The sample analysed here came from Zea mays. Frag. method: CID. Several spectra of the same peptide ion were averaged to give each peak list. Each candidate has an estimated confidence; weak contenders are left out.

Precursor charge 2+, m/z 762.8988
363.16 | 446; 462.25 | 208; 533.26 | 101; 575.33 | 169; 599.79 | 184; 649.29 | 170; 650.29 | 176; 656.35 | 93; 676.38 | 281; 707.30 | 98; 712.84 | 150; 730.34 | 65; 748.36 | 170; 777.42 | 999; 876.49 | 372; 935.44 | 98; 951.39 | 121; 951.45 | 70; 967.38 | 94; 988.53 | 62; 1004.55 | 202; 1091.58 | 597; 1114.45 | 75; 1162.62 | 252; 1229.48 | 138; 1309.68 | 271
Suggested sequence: SQFASQVTTIN[+0.9840]SLK, very high
Mods: deamidation on N11; Molecular formula: C66H109N17O24; Calculated monoisotopic mass: 1523.7831 Da; Intensity explained: 74%; Bond coverage: 9 of 13; Residues the ladder does not order: S1-Q2, N11-K14
Fragment assignments: 363.16 = b3, 462.25 = y4, 575.33 = y5, 649.29 = b6, 676.38 = y6, 730.34 = b7-H2O, 748.36 = b7, 777.42 = y7, 876.49 = y8, 1004.55 = y9, 1091.58 = y10, 1162.62 = y11, 1309.68 = y12